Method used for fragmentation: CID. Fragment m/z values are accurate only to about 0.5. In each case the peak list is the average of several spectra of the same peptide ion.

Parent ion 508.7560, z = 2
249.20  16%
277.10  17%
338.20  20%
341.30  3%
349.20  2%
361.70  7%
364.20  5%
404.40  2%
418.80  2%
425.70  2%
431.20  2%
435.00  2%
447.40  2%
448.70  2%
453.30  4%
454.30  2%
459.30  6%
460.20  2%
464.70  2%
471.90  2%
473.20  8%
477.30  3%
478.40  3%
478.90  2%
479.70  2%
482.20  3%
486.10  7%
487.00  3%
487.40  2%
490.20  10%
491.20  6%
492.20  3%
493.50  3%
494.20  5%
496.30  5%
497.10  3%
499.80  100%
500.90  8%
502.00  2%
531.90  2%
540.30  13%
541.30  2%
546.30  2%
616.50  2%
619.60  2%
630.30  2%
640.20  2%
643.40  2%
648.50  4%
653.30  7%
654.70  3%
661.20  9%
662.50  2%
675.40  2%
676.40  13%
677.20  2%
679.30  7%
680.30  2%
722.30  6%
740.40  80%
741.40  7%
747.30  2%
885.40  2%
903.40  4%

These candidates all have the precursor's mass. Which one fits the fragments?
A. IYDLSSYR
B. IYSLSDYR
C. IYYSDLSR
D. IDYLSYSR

(B)

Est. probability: 0.99
Peak labels:
249.20  a2
277.10  b2
338.20  y2
364.20  b3
453.30  y3
459.30  b4-H2O
460.20  b4-H2O isotope
477.30  b4
499.80  p-H2O^2
540.30  y4
541.30  y4 isotope
653.30  y5
661.20  b6-H2O
679.30  b6
680.30  b6 isotope
722.30  y6-H2O
740.40  y6
741.40  y6 isotope
903.40  y7